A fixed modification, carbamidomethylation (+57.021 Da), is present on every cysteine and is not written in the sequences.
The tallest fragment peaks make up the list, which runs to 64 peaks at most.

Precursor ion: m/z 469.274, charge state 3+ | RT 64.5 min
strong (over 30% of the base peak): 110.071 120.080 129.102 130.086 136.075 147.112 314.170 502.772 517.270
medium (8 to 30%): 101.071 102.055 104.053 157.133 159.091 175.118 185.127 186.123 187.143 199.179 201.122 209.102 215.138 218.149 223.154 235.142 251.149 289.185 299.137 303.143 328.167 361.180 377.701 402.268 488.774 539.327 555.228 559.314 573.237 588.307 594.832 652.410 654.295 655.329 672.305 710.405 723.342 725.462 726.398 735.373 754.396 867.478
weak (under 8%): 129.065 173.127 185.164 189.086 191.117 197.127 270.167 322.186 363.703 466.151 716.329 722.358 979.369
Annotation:
ion	m/z
y_1+ +K	147.112
y_2+ +A	218.149
y_3+ +A	289.185
y_4+ +L	402.268
y_5+ +H	539.327
y_5++	270.167
y_6+ +I	652.410
b_5+	655.329
b_5++	328.167
b_6+ +V	754.396
b_6++	377.701
b_7+ +I	867.478
b_8++ +H	502.772
b_9++ +L	559.314
b_10++ +A	594.832
y_1-H2O+	129.102
y_1-NH3+	130.086
y_2-NH3+	201.122
b_2-NH3+	303.143
a_6+	726.398
internal LA-CO	157.133
internal LA	185.127
internal IH-CO	223.154
internal IH	251.149
internal HLA	322.186
H immonium	110.071
Y immonium	136.075
Best hit: YRPTHVIHLAAK
Certainty: 99%
Calculated mass: 1404.7990 Da
Explained intensity: 55%
Bond coverage: 7 of 11
From protein: GDP-L-fucose synthase (GFUS, A0A671VRG1)
Protein positions: 114-125
Precursor neutral mass: 1404.800 Da
Order not shown by the fragments: Y1-H5

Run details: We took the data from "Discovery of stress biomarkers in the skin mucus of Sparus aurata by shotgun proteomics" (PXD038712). The sample analysed here came from Sparus aurata. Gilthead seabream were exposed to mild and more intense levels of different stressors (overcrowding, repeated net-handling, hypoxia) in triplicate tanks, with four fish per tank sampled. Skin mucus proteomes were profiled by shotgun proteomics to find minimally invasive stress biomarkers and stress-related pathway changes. Conditions of this sample: material: skin mucus; treatment: hypoxia. Enzyme: trypsin. The measurements were made on Q Exactive.